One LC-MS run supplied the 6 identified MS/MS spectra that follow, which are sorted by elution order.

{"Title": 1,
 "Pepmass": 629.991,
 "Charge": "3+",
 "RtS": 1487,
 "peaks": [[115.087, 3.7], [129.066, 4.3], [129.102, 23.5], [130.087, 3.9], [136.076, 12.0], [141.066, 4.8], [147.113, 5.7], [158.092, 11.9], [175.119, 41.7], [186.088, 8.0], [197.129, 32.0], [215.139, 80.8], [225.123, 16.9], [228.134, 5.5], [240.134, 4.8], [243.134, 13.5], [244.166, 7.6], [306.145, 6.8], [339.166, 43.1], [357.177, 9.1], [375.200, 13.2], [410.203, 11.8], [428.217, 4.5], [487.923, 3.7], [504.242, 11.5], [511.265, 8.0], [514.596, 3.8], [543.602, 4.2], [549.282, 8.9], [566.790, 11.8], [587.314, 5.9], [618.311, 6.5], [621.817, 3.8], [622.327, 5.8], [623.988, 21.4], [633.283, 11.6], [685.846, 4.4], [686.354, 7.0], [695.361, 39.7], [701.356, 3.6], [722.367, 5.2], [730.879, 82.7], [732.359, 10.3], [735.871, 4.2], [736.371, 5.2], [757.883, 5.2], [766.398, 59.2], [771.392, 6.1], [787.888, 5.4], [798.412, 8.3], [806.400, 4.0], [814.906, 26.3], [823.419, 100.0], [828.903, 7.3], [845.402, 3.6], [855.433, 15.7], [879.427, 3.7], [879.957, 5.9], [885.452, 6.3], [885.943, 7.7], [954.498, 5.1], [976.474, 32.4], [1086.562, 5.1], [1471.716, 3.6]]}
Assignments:
ion	m/z
y1-NH3	158.09
y1	175.12
int(NA)	186.09
a2	215.14
b2-H2O	225.12
int(LN)	228.13
b2	243.13
b3-H2O	339.17
b3	357.18
y3	375.20
b4-H2O	410.20
b4	428.22
y4	504.24
y13+++	511.27
y14+++	549.28
y9++	566.79
y10-NH3++	622.33
precursor-H2O+++	623.99
y5	633.28
y11-H2O++	686.35
y11++	695.36
y12-NH3++	722.37
y12++	730.88
y6	732.36
y13-NH3++	757.88
y13++	766.40
y14-NH3++	814.91
y14++	823.42
y7	879.43
y15++	879.96
y8	976.47
Likeliest peptide: ELNAAEKRPFVEEAER, confident, 99%
Formula: C81H130N24O28

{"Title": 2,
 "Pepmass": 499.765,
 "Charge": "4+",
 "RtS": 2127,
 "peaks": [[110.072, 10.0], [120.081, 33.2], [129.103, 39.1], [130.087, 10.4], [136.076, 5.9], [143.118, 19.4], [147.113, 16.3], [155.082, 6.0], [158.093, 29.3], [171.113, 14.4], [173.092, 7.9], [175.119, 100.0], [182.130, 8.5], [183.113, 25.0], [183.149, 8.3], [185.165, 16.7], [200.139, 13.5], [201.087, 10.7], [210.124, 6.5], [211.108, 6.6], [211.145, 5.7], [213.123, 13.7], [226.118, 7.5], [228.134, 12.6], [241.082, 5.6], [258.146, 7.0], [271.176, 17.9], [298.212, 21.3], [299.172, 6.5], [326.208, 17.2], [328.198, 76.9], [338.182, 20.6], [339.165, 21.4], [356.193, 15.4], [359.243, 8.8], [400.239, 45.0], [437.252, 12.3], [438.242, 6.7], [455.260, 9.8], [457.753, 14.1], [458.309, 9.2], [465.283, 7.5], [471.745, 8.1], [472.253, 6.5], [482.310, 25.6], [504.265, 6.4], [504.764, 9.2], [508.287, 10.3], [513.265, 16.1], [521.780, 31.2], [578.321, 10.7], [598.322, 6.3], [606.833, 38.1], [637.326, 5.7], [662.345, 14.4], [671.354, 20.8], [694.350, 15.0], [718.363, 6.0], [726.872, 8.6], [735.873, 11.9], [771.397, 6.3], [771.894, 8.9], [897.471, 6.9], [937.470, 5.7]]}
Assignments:
ion	m/z
immonium H	110.07
immonium F	120.08
int(VA-CO)	143.12
y1-NH3	158.09
int(VA)	171.11
int(AE-CO)	173.09
y1	175.12
a2	200.14
int(AE)	201.09
b2-H2O	210.12
b2-NH3	211.11
b2	228.13
y2-NH3	271.18
int(QVA)	299.17
a3	328.20
b3-H2O	338.18
b3-NH3	339.17
b3	356.19
y3	359.24
y6++	400.24
b4-H2O	437.25
b4-NH3	438.24
b4	455.26
y7++	457.75
b5-H2O	508.29
y8-NH3++	513.27
y8++	521.78
y9++	578.32
y10-NH3++	598.32
y10++	606.83
b6-H2O	637.33
y11-H2O++	662.35
y11++	671.35
y12-H2O++	726.87
y12++	735.87
y13++	771.40
y13++ isotope	771.89
y7-NH3	897.47
b9-NH3	937.47
Likeliest peptide: QVQVAEEGLQDFHRALR, confident, 99%
Formula: C86H138N28O27

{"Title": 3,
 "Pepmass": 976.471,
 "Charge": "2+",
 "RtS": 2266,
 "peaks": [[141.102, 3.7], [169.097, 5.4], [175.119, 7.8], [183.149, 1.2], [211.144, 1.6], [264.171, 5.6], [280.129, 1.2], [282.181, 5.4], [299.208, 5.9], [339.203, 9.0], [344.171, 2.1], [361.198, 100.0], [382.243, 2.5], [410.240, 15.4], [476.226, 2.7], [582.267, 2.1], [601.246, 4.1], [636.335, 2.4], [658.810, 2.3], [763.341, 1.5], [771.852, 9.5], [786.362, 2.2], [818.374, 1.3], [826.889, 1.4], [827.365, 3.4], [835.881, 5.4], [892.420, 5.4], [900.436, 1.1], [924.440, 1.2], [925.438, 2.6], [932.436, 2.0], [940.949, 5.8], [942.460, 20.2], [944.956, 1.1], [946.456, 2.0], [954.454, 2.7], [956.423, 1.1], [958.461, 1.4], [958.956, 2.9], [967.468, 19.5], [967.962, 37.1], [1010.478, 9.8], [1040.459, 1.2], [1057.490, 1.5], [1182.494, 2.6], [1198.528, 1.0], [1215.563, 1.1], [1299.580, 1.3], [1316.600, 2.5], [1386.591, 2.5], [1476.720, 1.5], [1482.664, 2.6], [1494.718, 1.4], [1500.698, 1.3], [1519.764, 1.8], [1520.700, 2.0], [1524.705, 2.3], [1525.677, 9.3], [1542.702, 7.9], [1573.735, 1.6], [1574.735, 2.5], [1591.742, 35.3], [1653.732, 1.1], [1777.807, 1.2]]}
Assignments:
ion	m/z
a2	141.10
b2	169.10
y1	175.12
int(PL-CO)	183.15
int(PL)	211.14
b3-H2O	264.17
b3	282.18
int(PLQ)	339.20
y2-NH3	344.17
y2	361.20
a4	382.24
b4	410.24
y3	476.23
int(DFYR)	582.27
int(PETSAD)	601.25
b6	636.34
y10++	658.81
y12-NH3++	763.34
y12++	771.85
y13-NH3++	827.37
y13++	835.88
y14++	892.42
y6-H2O	924.44
y6-NH3	925.44
y15-NH3++	932.44
y15++	940.95
y6	942.46
precursor-H2O++	967.47
precursor-NH3++	967.96
b10	1010.48
y7-NH3	1040.46
y7	1057.49
y9-NH3	1198.53
y9	1215.56
y10-NH3	1299.58
y10	1316.60
b13	1476.72
y12-NH3	1525.68
y12	1542.70
b14-H2O	1573.74
b14-H2O isotope	1574.74
b14	1591.74
y13-NH3	1653.73
b15	1777.81
Likeliest peptide: APLQPETSADFYRDWR, confident, 99%
Formula: C88H126N24O27

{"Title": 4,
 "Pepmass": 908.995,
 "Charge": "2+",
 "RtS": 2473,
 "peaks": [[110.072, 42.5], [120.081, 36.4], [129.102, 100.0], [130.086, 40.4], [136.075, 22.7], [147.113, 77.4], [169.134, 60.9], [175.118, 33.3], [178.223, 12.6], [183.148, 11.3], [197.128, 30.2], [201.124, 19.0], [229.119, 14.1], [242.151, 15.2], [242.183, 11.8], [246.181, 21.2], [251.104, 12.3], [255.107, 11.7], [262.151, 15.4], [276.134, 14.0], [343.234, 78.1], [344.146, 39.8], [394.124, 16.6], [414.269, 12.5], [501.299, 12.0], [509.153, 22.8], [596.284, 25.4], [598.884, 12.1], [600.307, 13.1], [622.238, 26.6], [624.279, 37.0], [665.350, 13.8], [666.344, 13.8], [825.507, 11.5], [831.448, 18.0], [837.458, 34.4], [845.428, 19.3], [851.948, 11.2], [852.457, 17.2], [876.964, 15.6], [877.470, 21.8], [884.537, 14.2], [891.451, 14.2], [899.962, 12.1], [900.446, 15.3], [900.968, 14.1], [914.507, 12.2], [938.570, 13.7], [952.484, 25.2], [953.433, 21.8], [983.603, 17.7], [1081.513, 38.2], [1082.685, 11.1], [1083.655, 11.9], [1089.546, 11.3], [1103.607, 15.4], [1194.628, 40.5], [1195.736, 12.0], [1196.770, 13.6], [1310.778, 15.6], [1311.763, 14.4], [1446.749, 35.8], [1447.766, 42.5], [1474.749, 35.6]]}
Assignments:
ion	m/z
y1-H2O	129.10
y1-NH3	130.09
immonium Y	136.08
y1	147.11
a2	201.12
b2	229.12
y2	246.18
y3	343.23
b3	344.15
int(DDY)	394.12
y4	414.27
y5	501.30
int(DDYD)	509.15
b5	622.24
y15++	852.46
y8	884.54
y9	983.60
y10	1082.69
b9	1089.55
y11	1195.74
y12	1310.78
b13	1474.75
Likeliest peptide: IDDYDIVVRLNSAPVK, confident, 99%
Formula: C81H133N21O26

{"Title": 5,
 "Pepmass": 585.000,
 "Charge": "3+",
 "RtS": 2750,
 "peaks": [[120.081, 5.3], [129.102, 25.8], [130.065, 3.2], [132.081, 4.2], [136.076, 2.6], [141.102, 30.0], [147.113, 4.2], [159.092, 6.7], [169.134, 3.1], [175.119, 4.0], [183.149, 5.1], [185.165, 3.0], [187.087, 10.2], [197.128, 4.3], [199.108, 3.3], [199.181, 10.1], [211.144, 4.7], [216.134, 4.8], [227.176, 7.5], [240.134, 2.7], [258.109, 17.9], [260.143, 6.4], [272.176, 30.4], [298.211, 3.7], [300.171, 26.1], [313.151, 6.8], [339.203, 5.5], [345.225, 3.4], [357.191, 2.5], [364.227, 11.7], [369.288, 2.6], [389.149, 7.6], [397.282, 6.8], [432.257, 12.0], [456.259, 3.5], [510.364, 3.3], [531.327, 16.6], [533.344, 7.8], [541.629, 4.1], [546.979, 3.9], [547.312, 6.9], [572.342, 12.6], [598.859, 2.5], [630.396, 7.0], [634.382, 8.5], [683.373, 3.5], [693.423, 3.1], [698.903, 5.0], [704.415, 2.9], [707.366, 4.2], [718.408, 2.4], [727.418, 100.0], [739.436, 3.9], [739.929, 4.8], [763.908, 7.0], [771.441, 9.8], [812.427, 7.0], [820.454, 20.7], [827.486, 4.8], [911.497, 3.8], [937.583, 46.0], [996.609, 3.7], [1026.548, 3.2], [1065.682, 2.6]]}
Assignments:
ion	m/z
immonium W	159.09
int(PV-CO)	169.13
y1	175.12
int(PL-CO)	183.15
int(PV)	197.13
int(PL)	211.14
int(GEA)	258.11
int(MK)	260.14
a2	272.18
b2	300.17
y3	345.23
b3	357.19
y7++	364.23
int(GEAM)	389.15
y4	432.26
y5	531.33
y10++	533.34
y11++	598.86
y6	630.40
y12++	634.38
y13++	698.90
y14-H2O++	718.41
y14++	727.42
y15++	820.45
y9	937.58
b9	1026.55
y10	1065.68
Likeliest peptide: LWGEAMKPLPVVSGLR, confident, 99%
Formula: C81H133N21O20S

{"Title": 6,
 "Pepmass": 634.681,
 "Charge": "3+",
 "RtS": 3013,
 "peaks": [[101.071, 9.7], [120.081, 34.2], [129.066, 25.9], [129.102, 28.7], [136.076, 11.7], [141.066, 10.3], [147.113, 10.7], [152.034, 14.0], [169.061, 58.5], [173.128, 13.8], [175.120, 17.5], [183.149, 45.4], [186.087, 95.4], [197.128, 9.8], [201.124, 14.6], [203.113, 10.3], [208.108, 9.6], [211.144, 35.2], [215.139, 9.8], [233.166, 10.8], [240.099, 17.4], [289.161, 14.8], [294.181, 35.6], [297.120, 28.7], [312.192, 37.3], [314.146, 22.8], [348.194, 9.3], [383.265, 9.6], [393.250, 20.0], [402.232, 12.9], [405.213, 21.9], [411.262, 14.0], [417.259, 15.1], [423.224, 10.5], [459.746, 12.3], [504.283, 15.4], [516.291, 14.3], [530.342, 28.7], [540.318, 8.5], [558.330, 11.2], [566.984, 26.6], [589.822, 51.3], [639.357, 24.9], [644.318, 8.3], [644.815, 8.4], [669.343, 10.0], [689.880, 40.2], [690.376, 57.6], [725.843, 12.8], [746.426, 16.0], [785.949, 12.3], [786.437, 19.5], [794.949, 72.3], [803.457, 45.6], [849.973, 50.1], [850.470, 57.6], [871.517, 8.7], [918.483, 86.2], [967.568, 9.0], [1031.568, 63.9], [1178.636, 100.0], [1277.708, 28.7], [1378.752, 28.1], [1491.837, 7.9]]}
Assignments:
ion	m/z
immonium Q	101.07
immonium F	120.08
b2-NH3	169.06
int(TV-CO)	173.13
y1	175.12
int(PL-CO)	183.15
b2	186.09
int(LT-H2O)	197.13
int(TV)	201.12
int(PL)	211.14
int(LT)	215.14
y2	289.16
int(PLT-H2O)	294.18
b3-NH3	297.12
int(PLT)	312.19
b3	314.15
int(TVF)	348.19
y6++	402.23
int(PLTV)	411.26
y3	417.26
y7++	459.75
y8++	516.29
y4	530.34
int(PLTVF)	558.33
y9++	589.82
y10++	639.36
y11++	689.88
y5	690.38
y12++	746.43
y13-H2O++	785.95
y6-NH3	786.44
y13++	794.95
y6	803.46
y14-H2O++	849.97
y14-NH3++	850.47
y7	918.48
y8	1031.57
y9	1178.64
y10	1277.71
y11	1378.75
y12	1491.84
Likeliest peptide: GQQPLTVFIDLC[Carbamidomethyl]LKNR, confident, 99%
Formula: C84H140N24O24S

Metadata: Sample conditions: run type: standard. Fragmentation technique: HCD. Source: synthetic peptides.